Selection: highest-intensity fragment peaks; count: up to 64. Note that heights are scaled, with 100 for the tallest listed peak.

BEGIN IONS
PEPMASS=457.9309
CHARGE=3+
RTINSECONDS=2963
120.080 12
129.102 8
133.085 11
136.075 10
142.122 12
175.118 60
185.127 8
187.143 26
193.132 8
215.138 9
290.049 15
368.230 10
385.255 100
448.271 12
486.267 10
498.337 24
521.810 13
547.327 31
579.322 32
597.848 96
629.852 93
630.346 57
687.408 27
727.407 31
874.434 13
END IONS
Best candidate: LTDRLAGM(+15.99)LPLR (prob. 0.99)
Molecular formula: C59H106N18O17S | Matched intensity: 77% | Backbone bonds with an ion: 8 of 11 | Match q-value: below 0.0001 | Source protein: 27-O-demethylrifamycin SV methyltransferase (RAM_03320, G0FUS0) | Protein positions: 47-58 | Observed mass: 1370.771 Da | Order not shown by the fragments: L5-G7, P10-L11
Annotated peaks: y1 (175.118); internal LA (185.127); a2 (187.143); y3²⁺ (193.132); b2 (215.138); y3-NH3 (368.230); y3 (385.255); b4 (486.267); y4 (498.337); y9²⁺ (521.810); y10-CH4SO²⁺ (547.327); y10²⁺ (579.322); y11-CH4SO²⁺ (597.848); y11²⁺ (629.852); b7 (727.407); b8 (874.434)

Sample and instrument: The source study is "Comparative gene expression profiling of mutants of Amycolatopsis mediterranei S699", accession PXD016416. Derived from Amycolatopsis mediterranei S699. Sample conditions: material: cells. Digestion of the proteins employed trypsin. The instrument used was Q Exactive.